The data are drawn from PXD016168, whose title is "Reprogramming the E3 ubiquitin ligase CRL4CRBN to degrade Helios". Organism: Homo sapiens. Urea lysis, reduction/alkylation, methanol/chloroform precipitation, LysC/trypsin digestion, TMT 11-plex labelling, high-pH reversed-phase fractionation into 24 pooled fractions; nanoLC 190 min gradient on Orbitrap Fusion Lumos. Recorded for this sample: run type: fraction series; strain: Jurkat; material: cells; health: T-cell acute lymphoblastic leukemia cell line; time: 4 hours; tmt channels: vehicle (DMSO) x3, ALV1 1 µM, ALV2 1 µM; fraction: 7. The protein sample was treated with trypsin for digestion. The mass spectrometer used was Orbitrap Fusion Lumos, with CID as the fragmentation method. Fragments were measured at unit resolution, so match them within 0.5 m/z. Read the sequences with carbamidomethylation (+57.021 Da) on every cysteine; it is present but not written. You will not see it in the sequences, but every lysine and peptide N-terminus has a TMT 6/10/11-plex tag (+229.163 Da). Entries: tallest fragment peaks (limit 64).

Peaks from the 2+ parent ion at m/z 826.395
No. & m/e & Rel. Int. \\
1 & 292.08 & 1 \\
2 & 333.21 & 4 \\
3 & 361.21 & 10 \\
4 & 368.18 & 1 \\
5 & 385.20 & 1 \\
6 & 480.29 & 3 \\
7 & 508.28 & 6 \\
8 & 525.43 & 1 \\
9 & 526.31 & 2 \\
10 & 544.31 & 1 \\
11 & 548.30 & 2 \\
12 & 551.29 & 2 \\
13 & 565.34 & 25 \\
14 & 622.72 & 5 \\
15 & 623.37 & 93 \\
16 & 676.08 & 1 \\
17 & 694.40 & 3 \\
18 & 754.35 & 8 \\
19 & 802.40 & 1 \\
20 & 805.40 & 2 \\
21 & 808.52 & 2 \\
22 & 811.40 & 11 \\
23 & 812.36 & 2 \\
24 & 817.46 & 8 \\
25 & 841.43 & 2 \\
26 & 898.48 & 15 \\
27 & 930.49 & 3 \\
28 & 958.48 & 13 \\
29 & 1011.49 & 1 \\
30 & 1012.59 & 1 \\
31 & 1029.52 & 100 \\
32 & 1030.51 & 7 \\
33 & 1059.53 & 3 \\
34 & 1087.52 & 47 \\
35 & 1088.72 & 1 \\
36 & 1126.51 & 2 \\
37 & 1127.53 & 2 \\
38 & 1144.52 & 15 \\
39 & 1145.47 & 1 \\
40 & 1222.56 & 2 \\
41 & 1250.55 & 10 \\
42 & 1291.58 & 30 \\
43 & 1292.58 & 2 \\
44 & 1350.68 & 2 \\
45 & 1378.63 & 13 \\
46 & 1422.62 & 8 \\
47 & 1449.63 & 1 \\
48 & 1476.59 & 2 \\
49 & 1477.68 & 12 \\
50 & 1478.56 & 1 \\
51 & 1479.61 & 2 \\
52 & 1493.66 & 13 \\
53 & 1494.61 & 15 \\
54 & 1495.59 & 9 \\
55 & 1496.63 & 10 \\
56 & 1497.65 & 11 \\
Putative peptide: MFDMGFEYQVR
Certainty: confident, 99%
Mods: only the fixed ones; Formula: C72[13C]4H111N16[15N]O20S2; Theoretical neutral mass: 1650.7737 Da; Explained intensity: 82%; Taxon: Homo sapiens
Peak labels:
mz,ion
333.21,a1
361.21,b1
480.29,a2
508.28,b2
548.30,y4-NH3
565.34,y4
623.37,b3
694.40,y5
754.35,b4
811.40,b5
812.36,b5+i
817.46,precursor-H2O(2+)
841.43,y6
898.48,y7
930.49,a6
958.48,b6
1011.49,y8-H2O
1029.52,y8
1030.51,y8+i
1059.53,a7
1087.52,b7
1126.51,y9-H2O
1144.52,y9
1145.47,y9+i
1250.55,b8
1291.58,y10
1292.58,y10+i
1378.63,b9
1477.68,b10
1478.56,b10+i